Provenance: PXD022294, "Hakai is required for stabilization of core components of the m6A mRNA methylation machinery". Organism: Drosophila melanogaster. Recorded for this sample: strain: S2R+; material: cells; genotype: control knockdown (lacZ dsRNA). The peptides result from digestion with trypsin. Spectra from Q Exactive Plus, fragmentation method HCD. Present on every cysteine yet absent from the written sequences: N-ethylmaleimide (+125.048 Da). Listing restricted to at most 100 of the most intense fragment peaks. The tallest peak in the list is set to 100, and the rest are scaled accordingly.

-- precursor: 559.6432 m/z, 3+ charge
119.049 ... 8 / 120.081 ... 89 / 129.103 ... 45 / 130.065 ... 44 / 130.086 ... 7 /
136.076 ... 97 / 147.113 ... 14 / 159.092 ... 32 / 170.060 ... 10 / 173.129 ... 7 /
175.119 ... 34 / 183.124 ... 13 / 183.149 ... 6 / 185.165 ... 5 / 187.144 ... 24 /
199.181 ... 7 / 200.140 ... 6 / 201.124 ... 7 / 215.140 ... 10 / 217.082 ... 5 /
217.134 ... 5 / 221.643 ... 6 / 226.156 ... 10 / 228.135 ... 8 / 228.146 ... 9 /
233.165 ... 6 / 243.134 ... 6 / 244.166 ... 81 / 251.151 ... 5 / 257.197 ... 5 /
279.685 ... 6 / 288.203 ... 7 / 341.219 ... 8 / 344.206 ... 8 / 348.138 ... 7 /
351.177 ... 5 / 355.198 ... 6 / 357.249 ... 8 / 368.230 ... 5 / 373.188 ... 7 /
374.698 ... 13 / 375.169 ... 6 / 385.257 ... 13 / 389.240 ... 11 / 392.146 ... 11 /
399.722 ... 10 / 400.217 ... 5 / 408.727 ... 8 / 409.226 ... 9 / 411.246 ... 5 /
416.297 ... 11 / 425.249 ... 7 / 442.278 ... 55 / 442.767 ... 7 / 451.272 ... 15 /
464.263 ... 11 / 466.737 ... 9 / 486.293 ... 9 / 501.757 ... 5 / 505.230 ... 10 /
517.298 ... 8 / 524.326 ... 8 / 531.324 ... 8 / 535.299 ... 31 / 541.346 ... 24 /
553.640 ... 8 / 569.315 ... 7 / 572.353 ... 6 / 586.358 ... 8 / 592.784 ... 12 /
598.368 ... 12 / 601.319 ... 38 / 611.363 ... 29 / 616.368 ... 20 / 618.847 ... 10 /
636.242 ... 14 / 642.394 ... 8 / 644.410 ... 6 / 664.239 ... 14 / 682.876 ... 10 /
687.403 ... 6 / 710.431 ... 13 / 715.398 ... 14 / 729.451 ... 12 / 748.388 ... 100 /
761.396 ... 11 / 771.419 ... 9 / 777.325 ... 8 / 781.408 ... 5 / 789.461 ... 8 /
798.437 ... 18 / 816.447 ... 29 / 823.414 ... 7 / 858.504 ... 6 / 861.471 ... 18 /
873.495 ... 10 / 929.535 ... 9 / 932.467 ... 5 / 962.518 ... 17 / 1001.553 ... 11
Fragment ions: 147.113: y(1) +K | 244.166: y(2) +P | 357.249: y(3) +L | 486.293: y(4) +E | 601.319: y(5) +D | 748.388: y(6) +F | 374.698: y(6)++ | 861.471: y(7) +I | 962.518: y(8) +T | 257.197: b(2) +KK | 129.103: b(2)++ | 586.358: b(5) +SEL | 715.398: b(6) +E | 816.447: b(7) +T | 408.727: b(7)++ | 929.535: b(8) +I | 130.086: y(1)-NH3 | 226.156: y(2)-H2O | 228.135: b(4)-H2O++ | 798.437: b(7)-H2O | 399.722: b(7)-H2O++ | 400.217: b(7)-NH3++ | 687.403: a(6) | 553.640: prec-H2O+++ | 392.146: FDE internal | 505.230: IFDE internal | 120.081: immonium F
Match: KKSELETIFDELPK
P(correct): 99%
Not ruled out: none close
Mods: none
Error: +2.7 ppm
Matched intensity: 40%
Cleavages seen: 10 of 13
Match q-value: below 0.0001